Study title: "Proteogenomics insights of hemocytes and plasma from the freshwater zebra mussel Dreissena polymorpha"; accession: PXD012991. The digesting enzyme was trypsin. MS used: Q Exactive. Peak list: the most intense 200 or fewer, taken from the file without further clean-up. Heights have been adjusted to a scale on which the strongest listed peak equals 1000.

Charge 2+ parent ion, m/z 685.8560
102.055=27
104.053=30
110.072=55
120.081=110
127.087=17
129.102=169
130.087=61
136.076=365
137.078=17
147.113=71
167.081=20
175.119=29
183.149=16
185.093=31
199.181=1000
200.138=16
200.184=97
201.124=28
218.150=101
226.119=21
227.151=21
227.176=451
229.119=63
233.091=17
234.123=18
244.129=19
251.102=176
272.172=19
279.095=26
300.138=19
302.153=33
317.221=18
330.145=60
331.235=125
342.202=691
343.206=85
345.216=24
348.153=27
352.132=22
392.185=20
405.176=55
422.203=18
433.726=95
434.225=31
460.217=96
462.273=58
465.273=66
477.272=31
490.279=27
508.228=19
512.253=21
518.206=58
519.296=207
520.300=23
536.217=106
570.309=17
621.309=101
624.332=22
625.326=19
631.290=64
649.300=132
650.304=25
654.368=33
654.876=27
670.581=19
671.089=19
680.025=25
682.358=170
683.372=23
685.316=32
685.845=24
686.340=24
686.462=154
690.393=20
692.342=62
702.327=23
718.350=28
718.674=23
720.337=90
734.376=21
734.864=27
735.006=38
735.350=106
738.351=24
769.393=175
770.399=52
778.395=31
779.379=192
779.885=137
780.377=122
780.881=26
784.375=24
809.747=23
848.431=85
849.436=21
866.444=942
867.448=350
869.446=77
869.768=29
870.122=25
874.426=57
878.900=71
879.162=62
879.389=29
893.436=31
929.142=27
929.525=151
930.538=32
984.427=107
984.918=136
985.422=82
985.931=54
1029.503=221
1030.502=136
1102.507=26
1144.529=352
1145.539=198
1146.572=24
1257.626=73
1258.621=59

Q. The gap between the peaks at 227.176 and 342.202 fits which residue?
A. A gap of 115.026 fits aspartate (D), residue mass 115.027.

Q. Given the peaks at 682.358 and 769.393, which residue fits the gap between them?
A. The spacing comes out at 87.035. That corresponds to serine (S), residue mass 87.032.

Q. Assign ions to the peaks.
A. 147.113 -> y1, 218.150 -> y2, 331.235 -> y3, 462.273 -> y4, 519.296 -> y5, 682.358 -> y6, 769.393 -> y7, 866.444 -> y8, 433.726 -> y8++, 1029.503 -> y9, 1144.529 -> y10, 1257.626 -> y11, 227.176 -> b2, 342.202 -> b3, 129.102 -> y1-H2O, 130.087 -> y1-NH3, 200.138 -> y2-H2O, 201.124 -> y2-NH3, 848.431 -> y8-H2O, 199.181 -> a2, 167.081 -> internal PS-H2O, 185.093 -> internal PS, 229.119 -> internal LD, 233.091 -> internal SY-H2O, 251.102 -> internal SY, 279.095 -> internal DY, 302.153 -> internal GML, 330.145 -> internal YPS-H2O, 348.153 -> internal YPS, 352.132 -> internal YGM, 392.185 -> internal LDY, 405.176 -> internal PSYG, 536.217 -> internal PSYGM, 649.300 -> internal PSYGML, 104.053 -> imm M, 136.076 -> imm Y, 137.078 -> imm Y iso1, 200.184 -> a2 iso1, 343.206 -> b3 iso1, 434.225 -> y8++ iso1, 520.300 -> y5 iso1, 650.304 -> internal PSYGML iso1, 770.399 -> y7 iso1, 849.436 -> y8-H2O iso1, 867.448 -> y8 iso1, 1030.502 -> y9 iso1, 1145.539 -> y10 iso1, 1258.621 -> y11 iso1

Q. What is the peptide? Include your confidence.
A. ILDYPSYGMLAK, confident, 99%

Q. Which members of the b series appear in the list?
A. b2 and b3.